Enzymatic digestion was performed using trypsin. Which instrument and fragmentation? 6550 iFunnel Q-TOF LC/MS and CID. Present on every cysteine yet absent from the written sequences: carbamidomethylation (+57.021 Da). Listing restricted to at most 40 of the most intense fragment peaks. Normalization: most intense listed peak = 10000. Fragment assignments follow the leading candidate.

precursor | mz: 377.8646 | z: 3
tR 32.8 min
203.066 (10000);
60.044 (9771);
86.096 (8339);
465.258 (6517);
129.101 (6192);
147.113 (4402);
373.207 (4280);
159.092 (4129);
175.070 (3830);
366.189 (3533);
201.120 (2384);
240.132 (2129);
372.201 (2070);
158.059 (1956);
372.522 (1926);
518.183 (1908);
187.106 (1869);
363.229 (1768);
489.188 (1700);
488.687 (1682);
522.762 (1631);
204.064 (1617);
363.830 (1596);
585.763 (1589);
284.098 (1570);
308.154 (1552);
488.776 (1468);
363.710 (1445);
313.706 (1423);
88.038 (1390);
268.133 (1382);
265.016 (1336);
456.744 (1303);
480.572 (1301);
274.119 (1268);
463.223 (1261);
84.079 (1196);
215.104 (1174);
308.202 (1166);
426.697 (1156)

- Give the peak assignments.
  y1 +K = 147.113; y3 +PE = 373.207; y3 2+ = 187.106; y7 2+ = 465.258; y8 2+ +D = 522.762; b2 +SD = 203.066; b4 +WE = 518.183; y1-H2O = 129.101; y6-NH3 2+ = 363.710; y7-NH3 2+ = 456.744; a1 = 60.044; a2 = 175.070; imm(K-NH3) = 84.079; imm(L/I) = 86.096; imm(D) = 88.038; imm(W) = 159.092

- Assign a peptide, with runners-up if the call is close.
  {"SDWEKLPEK": 0.90}

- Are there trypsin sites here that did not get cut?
  1, after K5.

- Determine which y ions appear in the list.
  y1, y3, y7 and y8.